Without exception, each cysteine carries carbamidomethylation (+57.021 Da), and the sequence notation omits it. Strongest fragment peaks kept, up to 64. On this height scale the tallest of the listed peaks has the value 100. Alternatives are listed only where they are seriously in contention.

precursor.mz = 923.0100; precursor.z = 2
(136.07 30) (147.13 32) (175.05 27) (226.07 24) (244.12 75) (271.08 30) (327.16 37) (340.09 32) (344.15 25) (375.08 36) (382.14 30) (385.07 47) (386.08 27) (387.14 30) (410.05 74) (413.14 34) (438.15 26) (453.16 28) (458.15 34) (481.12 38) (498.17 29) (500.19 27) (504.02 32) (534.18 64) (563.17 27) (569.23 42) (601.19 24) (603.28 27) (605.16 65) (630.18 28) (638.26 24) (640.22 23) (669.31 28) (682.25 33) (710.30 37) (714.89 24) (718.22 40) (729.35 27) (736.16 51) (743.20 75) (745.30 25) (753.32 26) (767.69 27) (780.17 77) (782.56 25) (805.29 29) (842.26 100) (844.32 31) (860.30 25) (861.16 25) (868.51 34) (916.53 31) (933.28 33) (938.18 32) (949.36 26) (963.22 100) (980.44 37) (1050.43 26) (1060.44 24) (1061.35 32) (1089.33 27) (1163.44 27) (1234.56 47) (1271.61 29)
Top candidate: IGGAQAIAALAYGTETIPK
Probability: 99%
PTMs: none
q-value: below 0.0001
Protein match: Histidinol dehydrogenase (hisD, Q110G8)
Protein positions: 188-206
Organism: Trichodesmium erythraeum
Observed mass: 1844.005 Da
Order not fixed by the main ion series: I1-Q5, L10-Y12, G13-E15, T16-I17
Peak identities: 136.07: imm. Y, 147.13: y1, 226.07: y2-18, 244.12: y2, 410.05: b5-17, 458.15: y4, 498.17: b6, 682.25: b8, 710.30: y14^2, 745.30: y7, 753.32: b9, 1163.44: y11, 1234.56: y12

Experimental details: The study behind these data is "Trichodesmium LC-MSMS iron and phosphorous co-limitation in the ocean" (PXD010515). organism=Trichodesmium erythraeum IMS101. Recorded for this sample: strain: IMS101. The proteins had been digested by trypsin. What were the spectra measured on? Orbitrap Fusion. Fragment tolerance: 0.5 m/z.